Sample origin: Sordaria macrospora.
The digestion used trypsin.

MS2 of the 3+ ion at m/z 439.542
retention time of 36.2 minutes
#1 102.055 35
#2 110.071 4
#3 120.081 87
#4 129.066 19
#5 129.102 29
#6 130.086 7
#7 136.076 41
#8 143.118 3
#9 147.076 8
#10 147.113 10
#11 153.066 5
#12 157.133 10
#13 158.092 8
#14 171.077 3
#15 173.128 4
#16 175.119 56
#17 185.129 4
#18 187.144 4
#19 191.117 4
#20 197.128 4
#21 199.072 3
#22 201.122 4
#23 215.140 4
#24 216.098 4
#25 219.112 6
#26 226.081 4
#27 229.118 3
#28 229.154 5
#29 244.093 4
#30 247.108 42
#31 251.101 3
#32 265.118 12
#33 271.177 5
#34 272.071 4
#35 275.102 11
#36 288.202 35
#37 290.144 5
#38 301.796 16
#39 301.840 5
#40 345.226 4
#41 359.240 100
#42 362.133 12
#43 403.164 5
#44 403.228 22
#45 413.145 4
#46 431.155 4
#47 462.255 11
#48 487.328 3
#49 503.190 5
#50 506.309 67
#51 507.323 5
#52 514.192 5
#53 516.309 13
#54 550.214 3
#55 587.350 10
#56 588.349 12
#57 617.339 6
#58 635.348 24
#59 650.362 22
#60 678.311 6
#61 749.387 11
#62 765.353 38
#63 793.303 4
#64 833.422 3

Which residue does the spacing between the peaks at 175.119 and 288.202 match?
The interval measures 113.083 and matches leucine or isoleucine (L/I), residue mass 113.084.

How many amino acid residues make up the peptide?
It has 11 residues.

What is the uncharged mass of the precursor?
Take the m/z, subtract 1.00728, multiply what remains by 3, and you get 1315.604 Da.

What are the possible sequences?
  EYSSTNEFAIR	99%

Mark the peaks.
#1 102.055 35 a1
#2 110.071 4 n/a
#3 120.081 87 F immonium
#4 129.066 19 n/a
#5 129.102 29 n/a
#6 130.086 7 n/a
#7 136.076 41 Y immonium
#8 143.118 3 n/a
#9 147.076 8 n/a
#10 147.113 10 n/a
#11 153.066 5 n/a
#12 157.133 10 int. AI-CO
#13 158.092 8 y1-NH3
#14 171.077 3 n/a
#15 173.128 4 n/a
#16 175.119 56 y1
#17 185.129 4 int. AI
#18 187.144 4 n/a
#19 191.117 4 int. FA-CO
#20 197.128 4 n/a
#21 199.072 3 n/a
#22 201.122 4 n/a
#23 215.140 4 n/a
#24 216.098 4 int. TN
#25 219.112 6 int. FA
#26 226.081 4 int. NE-H2O
#27 229.118 3 n/a
#28 229.154 5 n/a
#29 244.093 4 int. NE
#30 247.108 42 n/a
#31 251.101 3 int. YS
#32 265.118 12 a2
#33 271.177 5 y2-NH3
#34 272.071 4 n/a
#35 275.102 11 b2-H2O
#36 288.202 35 y2
#37 290.144 5 n/a
#38 301.796 16 n/a
#39 301.840 5 n/a
#40 345.226 4 n/a
#41 359.240 100 y3
#42 362.133 12 b3-H2O
#43 403.164 5 n/a
#44 403.228 22 n/a
#45 413.145 4 n/a
#46 431.155 4 n/a
#47 462.255 11 n/a
#48 487.328 3 n/a
#49 503.190 5 n/a
#50 506.309 67 y4
#51 507.323 5 n/a
#52 514.192 5 n/a
#53 516.309 13 n/a
#54 550.214 3 b5-H2O
#55 587.350 10 n/a
#56 588.349 12 n/a
#57 617.339 6 y5-H2O
#58 635.348 24 y5
#59 650.362 22 n/a
#60 678.311 6 n/a
#61 749.387 11 y6
#62 765.353 38 n/a
#63 793.303 4 b7-H2O
#64 833.422 3 y7-NH3

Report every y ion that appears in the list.
y1, y2, y3, y4, y5 and y6.